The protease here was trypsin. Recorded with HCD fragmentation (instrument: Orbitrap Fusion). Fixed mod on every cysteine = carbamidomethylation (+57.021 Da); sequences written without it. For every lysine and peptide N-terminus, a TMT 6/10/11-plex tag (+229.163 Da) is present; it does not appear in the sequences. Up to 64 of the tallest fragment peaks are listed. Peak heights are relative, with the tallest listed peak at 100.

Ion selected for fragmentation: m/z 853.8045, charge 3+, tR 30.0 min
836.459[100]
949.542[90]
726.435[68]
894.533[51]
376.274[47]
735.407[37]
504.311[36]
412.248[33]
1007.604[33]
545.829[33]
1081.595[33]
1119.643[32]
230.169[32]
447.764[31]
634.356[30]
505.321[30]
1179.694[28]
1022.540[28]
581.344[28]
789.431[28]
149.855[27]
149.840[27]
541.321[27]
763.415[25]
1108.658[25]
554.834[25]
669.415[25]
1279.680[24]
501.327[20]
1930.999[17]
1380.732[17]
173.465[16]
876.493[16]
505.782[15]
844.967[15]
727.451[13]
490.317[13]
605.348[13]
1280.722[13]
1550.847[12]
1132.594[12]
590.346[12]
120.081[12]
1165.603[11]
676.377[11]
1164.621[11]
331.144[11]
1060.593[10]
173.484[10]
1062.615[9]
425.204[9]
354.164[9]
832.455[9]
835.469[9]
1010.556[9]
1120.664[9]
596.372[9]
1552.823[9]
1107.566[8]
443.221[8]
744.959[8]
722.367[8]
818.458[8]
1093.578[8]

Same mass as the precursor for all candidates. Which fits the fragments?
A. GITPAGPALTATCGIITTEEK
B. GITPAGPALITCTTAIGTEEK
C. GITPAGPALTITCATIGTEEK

Option A.

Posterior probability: 90%
Peaks accounted for: 230.169 [cleaved tag], 331.144 [internal CGI], 376.274 [y1], 501.327 [b3], 505.321 [y2], 634.356 [y3], 669.415 [b5], 726.435 [b6], 735.407 [y4], 818.458 [y5-H2O], 836.459 [y5], 894.533 [b8], 949.542 [y6], 1007.604 [b9], 1062.615 [y7], 1108.658 [b10], 1119.643 [y8], 1179.694 [b11], 1279.680 [y9], 1280.722 [b12], 1380.732 [y10], 1552.823 [y12]